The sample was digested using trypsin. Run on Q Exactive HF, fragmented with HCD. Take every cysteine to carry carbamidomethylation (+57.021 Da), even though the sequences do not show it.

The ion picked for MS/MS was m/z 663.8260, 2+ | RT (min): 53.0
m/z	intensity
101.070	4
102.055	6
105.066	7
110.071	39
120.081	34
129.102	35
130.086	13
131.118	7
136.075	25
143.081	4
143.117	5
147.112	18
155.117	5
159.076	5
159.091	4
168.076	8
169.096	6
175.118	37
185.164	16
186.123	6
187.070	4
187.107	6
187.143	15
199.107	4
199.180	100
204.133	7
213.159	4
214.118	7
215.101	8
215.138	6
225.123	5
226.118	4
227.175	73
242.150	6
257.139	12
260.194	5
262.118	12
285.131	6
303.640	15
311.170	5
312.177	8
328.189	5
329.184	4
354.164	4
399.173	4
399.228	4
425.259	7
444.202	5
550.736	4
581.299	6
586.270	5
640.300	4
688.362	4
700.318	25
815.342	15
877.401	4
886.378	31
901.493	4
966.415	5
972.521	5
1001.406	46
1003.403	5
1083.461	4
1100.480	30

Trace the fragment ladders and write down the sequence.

The precursor ion (m/z 663.8260, charge 2+) has a neutral mass of 1325.637 Da.

y ladder as read from the C-terminus, with water plus a proton (19.018) as the base:
y1 175.118: +156.100 = R
y2 312.177: +137.059 = H
y3 425.259: +113.082 = L/I
y5 700.318: +275.059 = possibly C(+57.02) + D (order not shown)
y6 815.342: +115.024 = D
y7 886.378: +71.036 = A
y8 1001.406: +115.028 = D
y9 1100.480: +99.074 = V
Remaining mass between the last y ion and MH+: 226.16 = a mass that would fit L/I + L/I

Sequence with mass gaps: [226.16]VDAD[275.059]LHR. L is written for L/I.

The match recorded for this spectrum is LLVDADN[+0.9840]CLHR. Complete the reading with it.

LL accounts for the 226.16 gap (calc. 226.168).
N[+0.9840]C[+57.0215] accounts for the 275.059 gap (calc. 275.058).
The peptide's calculated mass is 1325.640 Da.

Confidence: 0.98
Matched peaks: 110.071 is imm(H) | 159.076 is DA-CO internal | 175.118 is y1 | 185.164 is LV-CO internal | 187.070 is DA internal | 187.107 is VD-CO internal | 199.180 is a2 | 213.159 is LV internal | 215.101 is VD internal | 227.175 is b2 | 312.177 is y2 | 399.173 is y6-H2O++ | 425.259 is y3 | 550.736 is y9++ | 700.318 is y5 | 815.342 is y6 | 886.378 is y7 | 1001.406 is y8 | 1083.461 is y9-NH3 | 1100.480 is y9